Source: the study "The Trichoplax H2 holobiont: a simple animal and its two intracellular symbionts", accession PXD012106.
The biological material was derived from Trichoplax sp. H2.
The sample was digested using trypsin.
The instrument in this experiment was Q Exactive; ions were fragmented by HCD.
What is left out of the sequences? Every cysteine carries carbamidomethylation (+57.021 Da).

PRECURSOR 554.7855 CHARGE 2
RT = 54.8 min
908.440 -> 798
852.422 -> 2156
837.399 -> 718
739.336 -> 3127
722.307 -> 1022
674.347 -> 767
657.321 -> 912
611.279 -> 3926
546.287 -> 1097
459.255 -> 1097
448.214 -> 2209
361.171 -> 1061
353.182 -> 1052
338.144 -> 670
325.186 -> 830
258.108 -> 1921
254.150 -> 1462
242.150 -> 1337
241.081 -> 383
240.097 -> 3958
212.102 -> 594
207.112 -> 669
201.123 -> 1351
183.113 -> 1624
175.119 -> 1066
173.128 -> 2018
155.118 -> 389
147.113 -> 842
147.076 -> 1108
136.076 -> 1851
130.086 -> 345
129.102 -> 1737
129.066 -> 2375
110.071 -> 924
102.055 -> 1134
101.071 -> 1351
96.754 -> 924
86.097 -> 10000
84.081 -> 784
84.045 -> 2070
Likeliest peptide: LSAYQSPTNK
Reliability: 99%
Could also be: n/a
Modifications: none; Elemental formula: C48H77N13O17; Intensity explained: 48%; Cleavages seen: 6 of 9; Protein: Sec16 Sec23-binding domain-containing protein (TRIADDRAFT_64202, B3S631); Observed mass: 1107.556 Da
Assignments:
84.045 → imm Q-17
84.081 → imm K-17
86.097 → imm L/I
101.071 → imm Q
129.102 → y_1-18
130.086 → y_1-17
136.076 → imm Y
147.113 → y_1
173.128 → a_2
183.113 → b_2-18
201.123 → b_2
254.150 → b_3-18
459.255 → y_4
546.287 → y_5
657.321 → y_6-17
674.347 → y_6
837.399 → y_7
908.440 → y_8
Probably co-isolated: EQIQYSGER (2+, m/z 555.26): y_1 175.119, b_2 258.108, y_4 448.214, y_5 611.279, y_6 739.336, y_7 852.422